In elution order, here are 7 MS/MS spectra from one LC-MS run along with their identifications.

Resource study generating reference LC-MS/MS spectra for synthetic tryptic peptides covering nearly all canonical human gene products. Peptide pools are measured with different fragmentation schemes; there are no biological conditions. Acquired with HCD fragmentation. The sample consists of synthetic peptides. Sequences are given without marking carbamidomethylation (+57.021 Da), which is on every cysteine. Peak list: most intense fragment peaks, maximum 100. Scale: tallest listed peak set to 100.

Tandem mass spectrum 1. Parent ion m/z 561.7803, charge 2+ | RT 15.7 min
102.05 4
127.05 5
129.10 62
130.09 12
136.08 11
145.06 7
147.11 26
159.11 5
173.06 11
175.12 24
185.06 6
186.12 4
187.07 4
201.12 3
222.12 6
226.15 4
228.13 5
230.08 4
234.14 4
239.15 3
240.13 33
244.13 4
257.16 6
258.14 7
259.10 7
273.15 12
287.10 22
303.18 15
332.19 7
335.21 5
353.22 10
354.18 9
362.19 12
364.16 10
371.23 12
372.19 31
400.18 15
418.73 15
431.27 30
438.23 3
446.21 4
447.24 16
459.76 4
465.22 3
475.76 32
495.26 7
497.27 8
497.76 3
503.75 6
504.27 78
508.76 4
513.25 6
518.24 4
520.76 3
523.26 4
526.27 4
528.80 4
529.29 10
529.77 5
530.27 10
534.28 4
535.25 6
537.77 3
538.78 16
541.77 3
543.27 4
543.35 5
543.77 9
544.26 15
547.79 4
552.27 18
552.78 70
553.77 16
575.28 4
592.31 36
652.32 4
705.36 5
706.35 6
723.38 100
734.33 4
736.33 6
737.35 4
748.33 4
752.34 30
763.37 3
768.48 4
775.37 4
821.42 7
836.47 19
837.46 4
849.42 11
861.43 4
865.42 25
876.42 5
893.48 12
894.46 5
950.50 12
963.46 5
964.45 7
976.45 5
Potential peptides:
* DGGGLYEKQR (confidence 99%)
Mods: none
Molecular formula: C47H75N15O17
Matched intensity: 51%
Fragment annotation:
| m/z | ion |
|---|---|
| 175.12 | y1 |
| 303.18 | y2 |
| 431.27 | y3 |
| 723.38 | y5 |
| 362.19 | y5²⁺ |
| 836.47 | y6 |
| 418.73 | y6²⁺ |
| 893.48 | y7 |
| 447.24 | y7²⁺ |
| 950.50 | y8 |
| 475.76 | y8²⁺ |
| 504.27 | y9²⁺ |
| 173.06 | b2 |
| 230.08 | b3 |
| 287.10 | b4 |
| 400.18 | b5 |
| 705.36 | y5-H2O |
| 706.35 | y5-NH3 |
| 495.26 | y9-H2O²⁺ |
| 145.06 | a2 |
| 259.10 | a4 |
| 372.19 | a5 |
| 552.78 | prec-H2O²⁺ |
| 228.13 | GGL internal |
| 240.13 | EK-H2O internal |
| 257.16 | KQ internal |
| 258.14 | EK internal |
| 102.05 | E immonium |
| 136.08 | Y immonium |

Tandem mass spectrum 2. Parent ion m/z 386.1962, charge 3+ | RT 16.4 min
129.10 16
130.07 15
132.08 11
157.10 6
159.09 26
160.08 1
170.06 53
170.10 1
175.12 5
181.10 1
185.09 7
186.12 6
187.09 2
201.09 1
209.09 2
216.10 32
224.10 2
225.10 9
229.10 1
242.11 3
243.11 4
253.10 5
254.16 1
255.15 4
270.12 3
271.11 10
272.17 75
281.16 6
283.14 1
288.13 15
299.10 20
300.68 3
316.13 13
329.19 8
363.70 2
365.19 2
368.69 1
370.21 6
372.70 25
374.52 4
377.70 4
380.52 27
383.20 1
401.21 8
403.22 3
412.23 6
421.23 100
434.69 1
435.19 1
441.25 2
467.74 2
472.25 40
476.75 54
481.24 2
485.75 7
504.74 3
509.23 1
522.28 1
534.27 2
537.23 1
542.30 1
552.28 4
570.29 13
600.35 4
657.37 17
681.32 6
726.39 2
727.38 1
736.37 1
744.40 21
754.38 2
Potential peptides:
* WEPSGKAEPR (confidence 99%)
Mods: none
Molecular formula: C51H77N15O16
Matched intensity: 69%
Fragment annotation:
| m/z | ion |
|---|---|
| 175.12 | y1 |
| 272.17 | y2 |
| 401.21 | y3 |
| 472.25 | y4 |
| 600.35 | y5 |
| 300.68 | y5²⁺ |
| 657.37 | y6 |
| 329.19 | y6²⁺ |
| 744.40 | y7 |
| 372.70 | y7²⁺ |
| 421.23 | y8²⁺ |
| 281.16 | y8³⁺ |
| 485.75 | y9²⁺ |
| 316.13 | b2 |
| 254.16 | y2-H2O |
| 255.15 | y2-NH3 |
| 383.20 | y3-H2O |
| 726.39 | y7-H2O |
| 363.70 | y7-H2O²⁺ |
| 412.23 | y8-H2O²⁺ |
| 476.75 | y9-H2O²⁺ |
| 434.69 | b8-NH3²⁺ |
| 288.13 | a2 |
| 380.52 | prec-NH3³⁺ |
| 157.10 | PS-CO internal |
| 185.09 | PS internal |
| 186.12 | GK internal |
| 201.09 | AE internal |
| 224.10 | PSG-H2O internal |
| 242.11 | PSG internal |
| 370.21 | PSGK internal |
| 441.25 | PSGKA internal |
| 570.29 | PSGKAE internal |
| 159.09 | W immonium |
| 435.19 | b8-NH3²⁺ M+1 |

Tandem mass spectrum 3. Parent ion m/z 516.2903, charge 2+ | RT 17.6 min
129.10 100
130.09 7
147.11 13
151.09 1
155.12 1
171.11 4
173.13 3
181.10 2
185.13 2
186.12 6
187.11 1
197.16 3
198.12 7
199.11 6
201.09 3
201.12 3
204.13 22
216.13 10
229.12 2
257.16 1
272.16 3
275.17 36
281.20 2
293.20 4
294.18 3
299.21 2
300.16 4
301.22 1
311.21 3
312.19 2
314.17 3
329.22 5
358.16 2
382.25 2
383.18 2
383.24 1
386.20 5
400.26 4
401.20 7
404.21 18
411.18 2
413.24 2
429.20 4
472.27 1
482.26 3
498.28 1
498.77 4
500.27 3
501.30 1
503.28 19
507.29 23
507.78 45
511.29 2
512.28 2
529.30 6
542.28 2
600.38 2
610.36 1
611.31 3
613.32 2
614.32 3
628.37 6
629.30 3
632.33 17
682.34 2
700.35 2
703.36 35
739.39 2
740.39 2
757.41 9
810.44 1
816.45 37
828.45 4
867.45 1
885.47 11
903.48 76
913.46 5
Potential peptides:
* KSLAEVEAGK (confidence 99%)
Mods: none
Molecular formula: C44H78N12O16
Matched intensity: 91%
Fragment annotation:
| m/z | ion |
|---|---|
| 147.11 | y1 |
| 204.13 | y2 |
| 275.17 | y3 |
| 404.21 | y4 |
| 503.28 | y5 |
| 632.33 | y6 |
| 703.36 | y7 |
| 816.45 | y8 |
| 903.48 | y9 |
| 216.13 | b2 |
| 329.22 | b3 |
| 400.26 | b4 |
| 529.30 | b5 |
| 628.37 | b6 |
| 757.41 | b7 |
| 828.45 | b8 |
| 885.47 | b9 |
| 129.10 | y1-H2O |
| 130.09 | y1-NH3 |
| 186.12 | y2-H2O |
| 187.11 | y2-NH3 |
| 257.16 | y3-H2O |
| 386.20 | y4-H2O |
| 614.32 | y6-H2O |
| 198.12 | b2-H2O |
| 199.11 | b2-NH3 |
| 311.21 | b3-H2O |
| 312.19 | b3-NH3 |
| 382.25 | b4-H2O |
| 511.29 | b5-H2O |
| 512.28 | b5-NH3 |
| 610.36 | b6-H2O |
| 739.39 | b7-H2O |
| 740.39 | b7-NH3 |
| 810.44 | b8-H2O |
| 867.45 | b9-H2O |
| 301.22 | a3 |
| 600.38 | a6 |
| 507.29 | prec-H2O²⁺ |
| 507.78 | prec-NH3²⁺ |
| 173.13 | SL-CO internal |
| 185.13 | LA internal |
| 201.09 | AE internal |
| 201.12 | SL internal |
| 229.12 | EV internal |
| 272.16 | SLA internal |
| 300.16 | AEV internal |
| 314.17 | LAE internal |
| 358.16 | EVE internal |
| 401.20 | SLAE internal |
| 413.24 | LAEV internal |
| 429.20 | AEVE internal |

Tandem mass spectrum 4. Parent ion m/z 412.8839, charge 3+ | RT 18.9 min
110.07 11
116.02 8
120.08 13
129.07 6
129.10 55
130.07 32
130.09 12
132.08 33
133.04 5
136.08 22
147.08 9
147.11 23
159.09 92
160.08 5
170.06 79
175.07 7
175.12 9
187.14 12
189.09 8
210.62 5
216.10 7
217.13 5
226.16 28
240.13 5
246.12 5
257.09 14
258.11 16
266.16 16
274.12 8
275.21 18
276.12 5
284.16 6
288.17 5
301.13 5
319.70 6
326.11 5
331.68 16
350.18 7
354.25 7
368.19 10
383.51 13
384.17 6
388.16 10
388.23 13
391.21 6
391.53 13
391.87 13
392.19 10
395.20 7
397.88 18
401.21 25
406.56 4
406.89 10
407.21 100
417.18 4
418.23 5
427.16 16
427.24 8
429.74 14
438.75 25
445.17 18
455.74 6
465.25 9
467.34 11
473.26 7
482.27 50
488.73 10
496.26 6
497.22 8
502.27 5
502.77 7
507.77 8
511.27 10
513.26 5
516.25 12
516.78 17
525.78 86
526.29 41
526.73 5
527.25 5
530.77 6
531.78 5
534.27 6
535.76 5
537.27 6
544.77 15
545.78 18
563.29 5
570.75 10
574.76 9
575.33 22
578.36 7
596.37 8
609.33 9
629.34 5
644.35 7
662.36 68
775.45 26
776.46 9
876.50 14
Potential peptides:
* WSSTLSYHKK (confidence 99%)
Mods: none
Molecular formula: C57H85N15O16
Matched intensity: 52%
Fragment annotation:
| m/z | ion |
|---|---|
| 147.11 | y1 |
| 275.21 | y2 |
| 575.33 | y4 |
| 288.17 | y4²⁺ |
| 662.36 | y5 |
| 331.68 | y5²⁺ |
| 775.45 | y6 |
| 388.23 | y6²⁺ |
| 876.50 | y7 |
| 438.75 | y7²⁺ |
| 482.27 | y8²⁺ |
| 525.78 | y9²⁺ |
| 274.12 | b2 |
| 129.10 | y1-H2O |
| 130.09 | y1-NH3 |
| 644.35 | y5-H2O |
| 429.74 | y7-H2O²⁺ |
| 473.26 | y8-H2O²⁺ |
| 516.78 | y9-H2O²⁺ |
| 246.12 | a2 |
| 407.21 | prec-NH3³⁺ |
| 147.08 | SS-CO internal |
| 175.07 | SS internal |
| 189.09 | ST internal |
| 258.11 | SST-H2O internal |
| 266.16 | HK internal |
| 276.12 | SST internal |
| 301.13 | YH internal |
| 388.16 | SYH internal |
| 516.25 | SYHK internal |
| 110.07 | H immonium |
| 136.08 | Y immonium |
| 159.09 | W immonium |

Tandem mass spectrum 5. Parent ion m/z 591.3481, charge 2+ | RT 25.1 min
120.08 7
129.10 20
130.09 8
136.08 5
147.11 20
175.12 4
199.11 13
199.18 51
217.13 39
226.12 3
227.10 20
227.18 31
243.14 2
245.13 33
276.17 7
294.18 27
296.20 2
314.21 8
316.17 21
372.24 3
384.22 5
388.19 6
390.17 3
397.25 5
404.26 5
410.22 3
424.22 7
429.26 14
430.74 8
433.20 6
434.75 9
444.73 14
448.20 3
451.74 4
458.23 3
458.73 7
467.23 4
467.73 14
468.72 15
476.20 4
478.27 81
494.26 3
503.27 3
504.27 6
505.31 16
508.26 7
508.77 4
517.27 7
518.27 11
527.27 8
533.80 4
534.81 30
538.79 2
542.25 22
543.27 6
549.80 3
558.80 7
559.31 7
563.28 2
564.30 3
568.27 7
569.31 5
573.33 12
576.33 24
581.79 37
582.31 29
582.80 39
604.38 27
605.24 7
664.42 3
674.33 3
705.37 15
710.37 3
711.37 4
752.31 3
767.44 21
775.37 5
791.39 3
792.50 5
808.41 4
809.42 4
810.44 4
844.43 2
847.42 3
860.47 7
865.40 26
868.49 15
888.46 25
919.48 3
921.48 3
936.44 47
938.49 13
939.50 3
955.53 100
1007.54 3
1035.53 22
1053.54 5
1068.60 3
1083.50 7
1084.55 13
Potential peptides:
* LLSTYVTKTR (confidence 99%)
Mods: none
Molecular formula: C53H92N14O16
Matched intensity: 37%
Fragment annotation:
| m/z | ion |
|---|---|
| 175.12 | y1 |
| 276.17 | y2 |
| 404.26 | y3 |
| 505.31 | y4 |
| 604.38 | y5 |
| 767.44 | y6 |
| 384.22 | y6²⁺ |
| 868.49 | y7 |
| 434.75 | y7²⁺ |
| 955.53 | y8 |
| 478.27 | y8²⁺ |
| 1068.60 | y9 |
| 534.81 | y9²⁺ |
| 227.18 | b2 |
| 314.21 | b3 |
| 294.18 | y5-NH3²⁺ |
| 938.49 | y8-NH3 |
| 296.20 | b3-H2O |
| 397.25 | b4-H2O |
| 199.18 | a2 |
| 136.08 | Y immonium |

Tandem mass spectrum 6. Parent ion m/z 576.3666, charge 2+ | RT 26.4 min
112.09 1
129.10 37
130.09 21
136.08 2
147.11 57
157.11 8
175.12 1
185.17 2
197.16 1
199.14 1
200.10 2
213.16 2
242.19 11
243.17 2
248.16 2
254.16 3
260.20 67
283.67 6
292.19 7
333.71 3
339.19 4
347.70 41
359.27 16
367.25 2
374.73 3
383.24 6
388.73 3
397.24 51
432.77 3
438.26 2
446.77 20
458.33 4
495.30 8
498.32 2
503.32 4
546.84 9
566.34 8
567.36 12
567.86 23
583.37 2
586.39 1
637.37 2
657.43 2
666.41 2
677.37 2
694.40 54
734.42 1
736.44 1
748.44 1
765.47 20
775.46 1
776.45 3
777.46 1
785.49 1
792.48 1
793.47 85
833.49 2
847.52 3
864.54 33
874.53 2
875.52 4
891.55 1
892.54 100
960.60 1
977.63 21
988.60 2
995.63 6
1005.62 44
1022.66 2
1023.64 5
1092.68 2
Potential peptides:
* RPLQAQVVLK (confidence 99%)
Mods: none
Molecular formula: C52H94N16O13
Matched intensity: 92%
Fragment annotation:
| m/z | ion |
|---|---|
| 147.11 | y1 |
| 260.20 | y2 |
| 359.27 | y3 |
| 458.33 | y4 |
| 586.39 | y5 |
| 657.43 | y6 |
| 785.49 | y7 |
| 995.63 | y9 |
| 498.32 | y9²⁺ |
| 254.16 | b2 |
| 367.25 | b3 |
| 495.30 | b4 |
| 566.34 | b5 |
| 283.67 | b5²⁺ |
| 694.40 | b6 |
| 347.70 | b6²⁺ |
| 793.47 | b7 |
| 397.24 | b7²⁺ |
| 892.54 | b8 |
| 446.77 | b8²⁺ |
| 1005.62 | b9 |
| 503.32 | b9²⁺ |
| 129.10 | y1-H2O |
| 130.09 | y1-NH3 |
| 242.19 | y2-H2O |
| 243.17 | y2-NH3 |
| 677.37 | b6-NH3 |
| 339.19 | b6-NH3²⁺ |
| 775.46 | b7-H2O |
| 776.45 | b7-NH3 |
| 388.73 | b7-NH3²⁺ |
| 874.53 | b8-H2O |
| 875.52 | b8-NH3 |
| 438.26 | b8-NH3²⁺ |
| 988.60 | b9-NH3 |
| 666.41 | a6 |
| 765.47 | a7 |
| 864.54 | a8 |
| 977.63 | a9 |
| 567.36 | prec-H2O²⁺ |
| 567.86 | prec-NH3²⁺ |
| 185.17 | VL-CO internal |
| 199.14 | VV internal |
| 200.10 | QA internal |
| 213.16 | VL internal |
| 637.37 | PLQAQV internal |
| 112.09 | R-NH3 immonium |

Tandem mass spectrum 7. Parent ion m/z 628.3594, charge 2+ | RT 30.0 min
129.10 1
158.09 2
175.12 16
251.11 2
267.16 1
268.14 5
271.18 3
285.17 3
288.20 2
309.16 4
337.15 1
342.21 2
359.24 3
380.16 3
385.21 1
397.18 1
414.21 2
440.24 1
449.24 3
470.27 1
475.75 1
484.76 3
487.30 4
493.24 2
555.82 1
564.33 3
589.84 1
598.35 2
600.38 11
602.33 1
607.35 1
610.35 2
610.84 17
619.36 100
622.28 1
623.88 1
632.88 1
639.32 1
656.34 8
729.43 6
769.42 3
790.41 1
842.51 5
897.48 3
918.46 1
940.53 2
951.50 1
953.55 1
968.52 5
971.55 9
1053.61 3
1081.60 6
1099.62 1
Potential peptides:
* QRELEIQALR (confidence 99%)
Mods: none
Molecular formula: C53H94N18O17
Matched intensity: 82%
Fragment annotation:
| m/z | ion |
|---|---|
| 175.12 | y1 |
| 288.20 | y2 |
| 359.24 | y3 |
| 487.30 | y4 |
| 600.38 | y5 |
| 729.43 | y6 |
| 842.51 | y7 |
| 971.55 | y8 |
| 564.33 | y9²⁺ |
| 285.17 | b2 |
| 414.21 | b3 |
| 656.34 | b5 |
| 769.42 | b6 |
| 385.21 | b6²⁺ |
| 897.48 | b7 |
| 449.24 | b7²⁺ |
| 968.52 | b8 |
| 484.76 | b8²⁺ |
| 1081.60 | b9 |
| 158.09 | y1-NH3 |
| 271.18 | y2-NH3 |
| 342.21 | y3-NH3 |
| 470.27 | y4-NH3 |
| 953.55 | y8-H2O |
| 555.82 | y9-NH3²⁺ |
| 267.16 | b2-H2O |
| 268.14 | b2-NH3 |
| 397.18 | b3-NH3 |
| 639.32 | b5-NH3 |
| 440.24 | b7-H2O²⁺ |
| 951.50 | b8-NH3 |
| 475.75 | b8-H2O²⁺ |
| 1053.61 | a9 |
| 619.36 | prec-H2O²⁺ |